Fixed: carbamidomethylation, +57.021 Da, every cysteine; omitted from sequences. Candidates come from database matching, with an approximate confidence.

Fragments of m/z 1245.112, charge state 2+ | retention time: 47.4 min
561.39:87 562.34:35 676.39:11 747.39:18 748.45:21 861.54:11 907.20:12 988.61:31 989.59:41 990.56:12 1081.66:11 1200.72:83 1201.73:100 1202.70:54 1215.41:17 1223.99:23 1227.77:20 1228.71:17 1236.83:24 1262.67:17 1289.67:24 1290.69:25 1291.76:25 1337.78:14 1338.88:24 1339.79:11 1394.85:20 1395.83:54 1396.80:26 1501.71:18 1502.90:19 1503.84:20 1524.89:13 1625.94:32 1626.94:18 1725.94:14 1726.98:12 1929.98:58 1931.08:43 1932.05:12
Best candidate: TLFTSESVTEGHPDKIADAISDR - 90%
Modifications: none
Explained intensity: 38%
Cleavages seen: 7 of 22
Protein match: S-adenosylmethionine synthase (metK, U1GJ98)
Order taken from the database: T1-E10, P13-D14, K15-I16, A19-R23
Fragment annotation: 561.39 y5; 676.39 y6; 747.39 y7; 988.61 y9; 1200.72 y11; 1337.78 y12; 1394.85 y13; 1289.67 b12; 1501.71 b14; 748.45 b7-H2O; 1725.94 b16-NH3; 562.34 y5 M+1; 1290.69 b12 M+1; 1502.90 b14 M+1; 1726.98 b16-NH3 M+1

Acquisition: The sample was sourced from Cutibacterium granulosum DSM 20700. Digested with trypsin. MS instrument: Orbitrap Fusion Lumos | fragmentation: CID. Fragments were measured at unit resolution, so match them within 0.5 m/z.